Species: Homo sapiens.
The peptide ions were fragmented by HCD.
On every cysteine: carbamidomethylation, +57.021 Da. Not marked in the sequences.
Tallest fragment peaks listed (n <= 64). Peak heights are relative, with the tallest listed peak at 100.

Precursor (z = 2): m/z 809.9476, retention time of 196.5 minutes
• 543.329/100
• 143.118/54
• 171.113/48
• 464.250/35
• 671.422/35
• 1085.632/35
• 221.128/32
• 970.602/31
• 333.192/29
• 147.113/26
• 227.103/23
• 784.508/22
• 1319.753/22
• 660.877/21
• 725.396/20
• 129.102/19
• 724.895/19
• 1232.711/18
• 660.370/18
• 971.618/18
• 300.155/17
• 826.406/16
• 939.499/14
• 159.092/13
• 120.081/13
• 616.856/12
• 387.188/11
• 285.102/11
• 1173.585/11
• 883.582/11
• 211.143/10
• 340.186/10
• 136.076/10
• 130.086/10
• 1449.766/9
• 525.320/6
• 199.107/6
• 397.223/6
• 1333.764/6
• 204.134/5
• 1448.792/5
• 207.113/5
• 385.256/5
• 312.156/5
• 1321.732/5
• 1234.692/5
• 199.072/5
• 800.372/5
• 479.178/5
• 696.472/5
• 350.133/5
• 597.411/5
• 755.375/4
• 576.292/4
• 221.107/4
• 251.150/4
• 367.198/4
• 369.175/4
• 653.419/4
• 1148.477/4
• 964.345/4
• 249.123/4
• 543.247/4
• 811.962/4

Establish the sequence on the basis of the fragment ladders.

The precursor is at m/z 809.9476, its charge is 2+, and its neutral mass is 1617.881 Da.

The y series goes from the C-terminus, and its starting value is water plus a proton (19.018):
y1 147.113: +128.095 = K
y2 333.192: +186.079 = W
y4 543.329: +210.137 = a gap, perhaps L/I + P
y5 671.422: +128.093 = K
y6 784.508: +113.086 = L/I
y7 883.582: +99.074 = V
y8 970.602: +87.020 = S
y9 1085.632: +115.030 = D
y10 1232.711: +147.079 = F
y11 1319.753: +87.042 = S
y12 1448.792: +129.039 = E
What remains between the final y ion and the whole peptide (MH+)? 170.10 = a gap, perhaps A + V, or G + L/I

b-ion series, N-terminus onward, starting at 1.007 (a proton):
b2 171.113: +170.106 = a gap, perhaps A + V, or G + L/I
b3 300.155: +129.042 = E
b4 387.188: +87.033 = S

What the steps support is [gap 170.106]ESFDSVLK[gap 210.137]WK; they leave the rest open. I and L are not distinguished.

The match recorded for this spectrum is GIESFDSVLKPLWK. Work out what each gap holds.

GI accounts for the 170.106 gap (calc. 170.106).
PL accounts for the 210.137 gap (calc. 210.137).
Whole peptide: calculated 1617.877 Da, measured 1617.881.

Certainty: 99%
Matched peaks: 147.113 (y1) | 333.192 (y2) | 543.329 (y4) | 671.422 (y5) | 784.508 (y6) | 883.582 (y7) | 970.602 (y8) | 1085.632 (y9) | 1232.711 (y10) | 616.856 (y10 2+) | 1319.753 (y11) | 660.370 (y11 2+) | 1448.792 (y12) | 724.895 (y12 2+) | 171.113 (b2) | 300.155 (b3) | 387.188 (b4) | 129.102 (y1-H2O) | 130.086 (y1-NH3) | 525.320 (y4-H2O) | 369.175 (b4-H2O) | 143.118 (a2) | 211.143 (PL internal) | 350.133 (SFD internal) | 397.223 (PLW internal) | 479.178 (ESFD internal) | 120.081 (immonium F) | 159.092 (immonium W) | 660.877 (y11 2+ M+1) | 725.396 (y12 2+ M+1)